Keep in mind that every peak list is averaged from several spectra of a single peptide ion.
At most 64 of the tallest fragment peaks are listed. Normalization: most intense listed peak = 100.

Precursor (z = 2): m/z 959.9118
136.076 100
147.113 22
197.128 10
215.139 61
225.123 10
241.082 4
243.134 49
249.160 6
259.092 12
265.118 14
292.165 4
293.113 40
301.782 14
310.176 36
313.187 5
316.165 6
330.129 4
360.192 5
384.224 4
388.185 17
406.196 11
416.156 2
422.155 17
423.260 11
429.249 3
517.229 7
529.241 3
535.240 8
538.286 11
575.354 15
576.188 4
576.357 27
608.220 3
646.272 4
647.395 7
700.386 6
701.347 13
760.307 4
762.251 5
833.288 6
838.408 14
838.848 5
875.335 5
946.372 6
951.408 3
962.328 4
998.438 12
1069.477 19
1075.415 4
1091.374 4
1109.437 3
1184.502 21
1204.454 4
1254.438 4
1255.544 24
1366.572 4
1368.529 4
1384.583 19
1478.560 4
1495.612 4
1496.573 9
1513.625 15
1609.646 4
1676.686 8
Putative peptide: ELYEEADAC[+57.0215]HYDIYK (firm)
Modifications: carbamidomethylation on C9
Calculated monoisotopic mass: 1917.8091 Da
Matched intensity: 79%
Cleavages seen: 13 of 14
Order taken from the database: E1-L2
Explained peaks: 147.113 is y1, 310.176 is y2, 423.260 is y3, 538.286 is y4, 701.347 is y5, 838.408 is y6, 998.438 is y7, 1069.477 is y8, 1184.502 is y9, 1255.544 is y10, 1384.583 is y11, 1513.625 is y12, 1676.686 is y13, 838.848 is y13++, 243.134 is b2, 406.196 is b3, 535.240 is b4, 1496.573 is b12, 1609.646 is b13, 292.165 is y2-H2O, 1366.572 is y11-H2O, 1495.612 is y12-H2O, 225.123 is b2-H2O, 388.185 is b3-H2O, 517.229 is b4-H2O, 646.272 is b5-H2O, 1478.560 is b12-H2O, 215.139 is a2, 241.082 is internal EE-H2O, 259.092 is internal EE, 265.118 is internal YE-CO, 293.113 is internal YE, 330.129 is internal EEA, 416.156 is internal HYD, 422.155 is internal YEE, 529.241 is internal HYDI, 576.188 is internal C[+57.0215]HYD, 136.076 is imm(Y)

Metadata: The sample is from Escherichia coli. The fragments were produced by HCD.